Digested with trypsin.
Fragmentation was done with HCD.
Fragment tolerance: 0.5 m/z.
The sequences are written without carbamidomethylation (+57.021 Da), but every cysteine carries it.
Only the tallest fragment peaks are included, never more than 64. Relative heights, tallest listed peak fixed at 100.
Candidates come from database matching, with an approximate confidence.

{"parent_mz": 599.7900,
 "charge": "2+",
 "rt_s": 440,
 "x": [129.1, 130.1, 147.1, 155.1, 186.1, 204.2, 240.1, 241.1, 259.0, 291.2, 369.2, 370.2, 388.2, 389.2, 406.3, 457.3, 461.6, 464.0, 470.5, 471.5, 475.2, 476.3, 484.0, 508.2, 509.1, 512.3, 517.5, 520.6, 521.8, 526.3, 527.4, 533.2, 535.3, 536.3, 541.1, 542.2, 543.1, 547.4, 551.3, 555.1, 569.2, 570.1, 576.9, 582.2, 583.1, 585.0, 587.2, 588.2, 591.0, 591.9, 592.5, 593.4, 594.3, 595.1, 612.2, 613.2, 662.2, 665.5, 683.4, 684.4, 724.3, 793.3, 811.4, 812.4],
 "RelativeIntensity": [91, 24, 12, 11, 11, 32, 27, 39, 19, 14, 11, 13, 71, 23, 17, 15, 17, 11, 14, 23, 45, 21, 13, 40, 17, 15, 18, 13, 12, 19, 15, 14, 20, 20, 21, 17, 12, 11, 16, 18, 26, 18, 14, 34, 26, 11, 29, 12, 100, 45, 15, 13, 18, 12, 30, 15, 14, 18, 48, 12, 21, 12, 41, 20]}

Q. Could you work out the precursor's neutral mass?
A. A neutral mass of 1197.565 Da follows from (m/z − 1.00728) × 2.

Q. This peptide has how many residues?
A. Residue count: 11.

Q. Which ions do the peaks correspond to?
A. parent-H2O++ = 591.0, y1-H2O = 129.1, y4 or b3 = 388.2, y7 = 683.4, y5 = 475.2, y8 = 811.4, b2-H2O = 241.1, y2 = 204.2, y6 = 612.2, b5 = 587.2, b5-H2O = 569.2, b6 = 724.3, y8 M+1 = 812.4, y10++ = 535.3, b2 = 259.0, y8++ or b7++ = 406.3, y6 M+1 = 613.2, y3 = 291.2, b3-H2O or y4-H2O = 370.2, b5 M+1 = 588.2, b7-H2O or y8-H2O = 793.3, y1 = 147.1, y7 M+1 = 684.4, y2-H2O = 186.1

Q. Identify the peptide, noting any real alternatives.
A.
1. [Acetyl]-SEEKAHSPSGK, 0.99

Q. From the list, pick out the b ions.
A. b2, b5 and b6.

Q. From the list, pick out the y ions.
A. y1, y2, y3, y5, y6, y7, y8 and y10.